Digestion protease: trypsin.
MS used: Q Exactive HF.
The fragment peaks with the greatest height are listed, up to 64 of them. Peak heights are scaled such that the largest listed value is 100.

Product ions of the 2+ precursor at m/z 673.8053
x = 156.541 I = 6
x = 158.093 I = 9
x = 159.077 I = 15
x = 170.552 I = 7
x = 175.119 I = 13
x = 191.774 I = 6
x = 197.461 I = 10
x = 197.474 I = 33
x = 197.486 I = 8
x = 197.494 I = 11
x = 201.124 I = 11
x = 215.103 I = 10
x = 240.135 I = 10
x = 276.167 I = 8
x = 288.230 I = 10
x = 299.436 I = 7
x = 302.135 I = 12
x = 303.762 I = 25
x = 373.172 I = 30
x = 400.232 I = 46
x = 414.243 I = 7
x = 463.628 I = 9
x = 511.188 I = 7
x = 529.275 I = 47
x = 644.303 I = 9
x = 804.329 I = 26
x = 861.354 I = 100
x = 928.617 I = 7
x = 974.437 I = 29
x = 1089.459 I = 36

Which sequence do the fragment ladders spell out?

Precursor m/z = 673.8053, charge = 2+, neutral mass = 1345.596 Da.

The y series goes from the C-terminus, and its starting value is water plus a proton (19.018):
y1 175.119: +156.101 = R
y3 400.232: +225.113 = maybe P + Q; order not shown
y4 529.275: +129.043 = E
y5 644.303: +115.028 = D
y6 804.329: +160.026 = C(+57.02)
y7 861.354: +57.025 = G
y8 974.437: +113.083 = L/I
y9 1089.459: +115.022 = D
From the last y ion up to MH+: 257.14 = maybe E + K, or R + T; order not shown

b series, N-terminal end first, starting from the mass of a proton (1.007):
b2 159.077: +158.070 = maybe A + S, or G + T; order not shown
b4 373.172: +214.095 = maybe D + V; order not shown

Across the two ladders, b 159.077 to the complement of y 1089.459: 99.07 = V

From these steps alone: (158.070 Da)VDLGC(cam)DE(225.113 Da)R. Leu and Ile weigh the same, so both are written L.

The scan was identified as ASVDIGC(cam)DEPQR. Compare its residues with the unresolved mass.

AS weighs 158.069, for the gap of 158.070.
PQ weighs 225.111, for the gap of 225.113.
Peptide mass: 1345.593 Da (calculated).

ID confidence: 99%
Peak assignments: 175.119 is y1 | 400.232 is y3 | 529.275 is y4 | 644.303 is y5 | 804.329 is y6 | 861.354 is y7 | 974.437 is y8 | 1089.459 is y9 | 159.077 is b2 | 373.172 is b4 | 158.093 is y1-NH3 | 240.135 is b3-H2O | 215.103 is int. VD | 302.135 is int. SVD